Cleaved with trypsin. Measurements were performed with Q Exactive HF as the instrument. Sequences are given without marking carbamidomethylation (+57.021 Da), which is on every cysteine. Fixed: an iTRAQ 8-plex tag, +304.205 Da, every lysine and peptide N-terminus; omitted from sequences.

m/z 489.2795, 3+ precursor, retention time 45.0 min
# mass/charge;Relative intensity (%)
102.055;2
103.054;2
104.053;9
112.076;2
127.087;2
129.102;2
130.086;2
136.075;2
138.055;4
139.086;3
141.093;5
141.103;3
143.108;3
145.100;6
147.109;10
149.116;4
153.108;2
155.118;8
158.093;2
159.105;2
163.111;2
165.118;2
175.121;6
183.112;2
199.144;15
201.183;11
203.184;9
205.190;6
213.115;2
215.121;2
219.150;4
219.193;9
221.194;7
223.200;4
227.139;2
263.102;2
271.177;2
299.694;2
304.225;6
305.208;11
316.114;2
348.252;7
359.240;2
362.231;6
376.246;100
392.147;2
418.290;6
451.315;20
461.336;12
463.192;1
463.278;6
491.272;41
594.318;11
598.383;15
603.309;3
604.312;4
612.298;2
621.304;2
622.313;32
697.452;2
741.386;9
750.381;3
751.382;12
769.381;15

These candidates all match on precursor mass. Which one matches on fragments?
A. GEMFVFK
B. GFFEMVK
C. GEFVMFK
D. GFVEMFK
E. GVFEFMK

A = GEMFVFK. Matched b and y ion counts: 8 for A, 2 for B, 5 for C, 4 for D and 2 for E.

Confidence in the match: 99%
Fragment annotation: 102.055 = imm. E, 104.053 = imm. M, 299.694 = y2++, 305.208 = intact tag, 362.231 = b1, 451.315 = y1, 463.278 = a2, 491.272 = b2, 594.318 = a3, 598.383 = y2, 622.313 = b3, 697.452 = y3, 741.386 = a4, 769.381 = b4